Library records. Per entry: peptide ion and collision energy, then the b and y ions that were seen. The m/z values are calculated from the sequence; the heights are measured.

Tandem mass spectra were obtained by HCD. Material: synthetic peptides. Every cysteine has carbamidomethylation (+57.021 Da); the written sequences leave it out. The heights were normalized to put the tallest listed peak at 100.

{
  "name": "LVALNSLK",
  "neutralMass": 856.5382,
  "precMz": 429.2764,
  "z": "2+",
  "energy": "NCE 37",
  "peak_list": [[147.11,31,"y1"],[213.16,40,"b2"],[260.20,30,"y2"],[284.20,9,"b3"],[347.23,48,"y3"],[461.27,44,"y4"],[574.36,27,"y5"],[645.39,100,"y6"],[744.46,18,"y7"]]
}

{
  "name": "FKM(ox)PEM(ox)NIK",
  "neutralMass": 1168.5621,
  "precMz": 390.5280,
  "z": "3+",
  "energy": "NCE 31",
  "peak_list": [[147.11,77,"y1"],[212.11,10,"b3^2+"],[260.20,29,"y2"],[261.14,2,"y4^2+"],[276.17,72,"b2"],[325.15,9,"b5^2+"],[325.66,2,"y5^2+"],[374.19,29,"y6^2+"],[374.24,28,"y3"],[423.21,35,"b3"],[447.71,3,"y7^2+"],[511.75,31,"y8^2+"],[520.26,5,"b4"],[521.28,66,"y4"],[650.32,18,"y5"],[747.37,100,"y6"],[796.34,2,"b6"],[894.41,8,"y7"],[910.38,2,"b7"]]
}

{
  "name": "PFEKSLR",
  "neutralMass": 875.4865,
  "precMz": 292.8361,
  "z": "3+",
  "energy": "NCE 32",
  "peak_list": [[175.12,100,"y1"],[245.13,18,"b2"],[252.17,2,"y4^2+"],[288.20,40,"y2"],[374.17,5,"b3"],[375.24,90,"y3"],[503.33,66,"y4"],[632.37,38,"y5"]]
}

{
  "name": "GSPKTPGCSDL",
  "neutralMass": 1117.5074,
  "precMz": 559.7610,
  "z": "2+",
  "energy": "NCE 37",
  "peak_list": [[132.10,72,"y1"],[145.06,50,"b2"],[242.11,2,"b3"],[247.13,63,"y2"],[334.16,12,"y3"],[370.21,9,"b4"],[471.26,46,"b5"],[487.73,31,"y9^2+"],[494.19,8,"y4"],[551.21,4,"y5"],[568.31,6,"b6"],[625.33,10,"b7"],[648.27,100,"y6"],[749.31,31,"y7"],[785.36,7,"b8"],[872.39,4,"b9"],[877.41,23,"y8"],[974.46,27,"y9"],[987.42,13,"b10"]]
}